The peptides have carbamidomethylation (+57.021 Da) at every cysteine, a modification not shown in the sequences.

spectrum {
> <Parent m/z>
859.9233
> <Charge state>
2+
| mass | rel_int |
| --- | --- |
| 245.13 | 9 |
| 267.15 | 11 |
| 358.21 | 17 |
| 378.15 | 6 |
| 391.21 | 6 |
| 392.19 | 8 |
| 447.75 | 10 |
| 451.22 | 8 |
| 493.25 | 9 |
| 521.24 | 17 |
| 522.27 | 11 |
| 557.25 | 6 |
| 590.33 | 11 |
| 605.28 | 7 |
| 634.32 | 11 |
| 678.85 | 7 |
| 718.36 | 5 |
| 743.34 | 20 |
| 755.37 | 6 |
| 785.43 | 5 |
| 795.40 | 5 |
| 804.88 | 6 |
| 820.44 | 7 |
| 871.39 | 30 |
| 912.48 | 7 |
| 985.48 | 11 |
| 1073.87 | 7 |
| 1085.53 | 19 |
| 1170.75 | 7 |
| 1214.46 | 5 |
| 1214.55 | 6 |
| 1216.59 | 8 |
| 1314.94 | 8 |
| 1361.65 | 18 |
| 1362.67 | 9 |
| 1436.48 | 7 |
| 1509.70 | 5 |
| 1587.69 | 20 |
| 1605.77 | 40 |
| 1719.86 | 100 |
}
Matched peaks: 451.22 y3, 743.34 y5, 871.39 y6, 1085.53 y8, 1214.55 y9, 1361.65 y10, 1605.77 y12, 358.21 b3, 634.32 b5, 392.19 int PFF, 521.24 int PFFE
Match: LPFFETLQEYFER
Reliability: very strong
Calculated monoisotopic mass: 1717.8352 Da
Bonds covered: 7 of 12

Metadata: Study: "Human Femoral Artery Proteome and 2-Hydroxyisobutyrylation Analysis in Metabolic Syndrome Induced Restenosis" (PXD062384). Sample from Homo sapiens. Protease used: trypsin. Analysis was carried out on timsTOF Pro. Where isotope peaks gave a fragment's charge, it was converted to its singly charged m/z.